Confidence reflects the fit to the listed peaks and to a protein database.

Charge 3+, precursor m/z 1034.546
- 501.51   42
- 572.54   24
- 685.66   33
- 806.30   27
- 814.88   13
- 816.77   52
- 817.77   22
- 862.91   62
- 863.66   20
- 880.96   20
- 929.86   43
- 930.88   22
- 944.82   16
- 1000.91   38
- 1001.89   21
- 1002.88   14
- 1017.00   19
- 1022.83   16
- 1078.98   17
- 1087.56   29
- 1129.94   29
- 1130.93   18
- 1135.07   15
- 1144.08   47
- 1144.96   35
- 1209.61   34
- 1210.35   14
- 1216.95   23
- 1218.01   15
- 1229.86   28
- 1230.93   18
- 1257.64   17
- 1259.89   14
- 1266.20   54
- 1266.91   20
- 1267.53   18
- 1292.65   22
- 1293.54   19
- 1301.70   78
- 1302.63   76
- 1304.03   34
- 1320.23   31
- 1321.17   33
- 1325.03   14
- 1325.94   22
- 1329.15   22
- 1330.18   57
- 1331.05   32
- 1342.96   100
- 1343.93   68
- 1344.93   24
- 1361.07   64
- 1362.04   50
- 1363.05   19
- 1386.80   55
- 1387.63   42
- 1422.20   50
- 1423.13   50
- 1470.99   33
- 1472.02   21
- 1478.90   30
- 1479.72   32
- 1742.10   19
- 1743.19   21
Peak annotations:
- 501.51: y5
- 572.54: y6
- 685.66: y7
- 816.77: y8
- 929.86: y9
- 1000.91: y10
- 1129.94: y11
- 1216.95: y12
- 1304.03: y13
- 1361.07: y14
- 880.96: y19^2
- 1329.15: y28^2
- 1229.86: b12
- 1342.96: b13
- 1470.99: b15
- 1742.10: b18
- 1422.20: b30^2
- 1325.94: b13-NH3
- 806.30: b17-H2O^2
- 862.91: b18-H2O^2
- 817.77: y8 M+1
- 930.88: y9 M+1
- 1001.89: y10 M+1
- 1130.93: y11 M+1
- 1218.01: y12 M+1
- 1343.93: b13 M+1
- 1362.04: y14 M+1
- 1472.02: b15 M+1
- 1743.19: b18 M+1
Top candidate: LFNAPVGDSEQAIGAGTIGSSEAIMLAGLALK
Match confidence: 99%
PTMs: none
Elemental formula: C136H225N35O45S
Bond coverage: 15 of 31
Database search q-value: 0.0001
Measured neutral mass: 3100.616 Da
Stretches of unproven order: L1-A4, P5-A12, G14-A15, G16-I18, G28-A30, L31-K32

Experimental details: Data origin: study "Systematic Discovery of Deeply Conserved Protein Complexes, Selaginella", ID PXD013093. The sample material stems from Selaginella moellendorffii. Experimental condition: run type: fraction series; material: green tissue; extract: native protein extract, size exclusion chromatography; fraction: SEC fraction 20. Protease for the digest: trypsin. Note that the instrument was Orbitrap Fusion Lumos. Low-resolution MS/MS; allow 0.5 m/z on fragment masses.